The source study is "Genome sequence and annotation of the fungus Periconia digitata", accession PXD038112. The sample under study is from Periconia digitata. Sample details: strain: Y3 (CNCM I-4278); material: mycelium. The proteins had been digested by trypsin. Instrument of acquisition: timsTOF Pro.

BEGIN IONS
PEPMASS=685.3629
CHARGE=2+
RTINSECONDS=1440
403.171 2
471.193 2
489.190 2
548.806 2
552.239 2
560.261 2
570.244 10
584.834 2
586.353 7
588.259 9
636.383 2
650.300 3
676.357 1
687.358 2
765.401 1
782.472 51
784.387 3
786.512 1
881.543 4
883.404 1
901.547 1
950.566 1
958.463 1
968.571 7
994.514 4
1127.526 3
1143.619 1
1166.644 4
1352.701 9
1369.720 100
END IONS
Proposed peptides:
#1 TN[Deamidated]GQSVPVPIAASK [probable]
Formula: C59H100N16O21
Monoisotopic mass: 1368.7249 Da
Intensity explained: 82%
Backbone bonds with an ion: 5 of 13
From protein: KOW domain-containing protein (PDIGIT_LOCUS843, A0A9W4XGM4)
Neutral mass: 1368.711 Da
Annotation: 586.353 = y6 | 782.472 = y8 | 881.543 = y9 | 968.571 = y10 | 489.190 = b5 | 588.259 = b6 | 994.514 = b10 | 950.566 = y10-H2O | 570.244 = b6-H2O | 560.261 = a6 | 676.357 = p-H2O++ | 1369.720 = p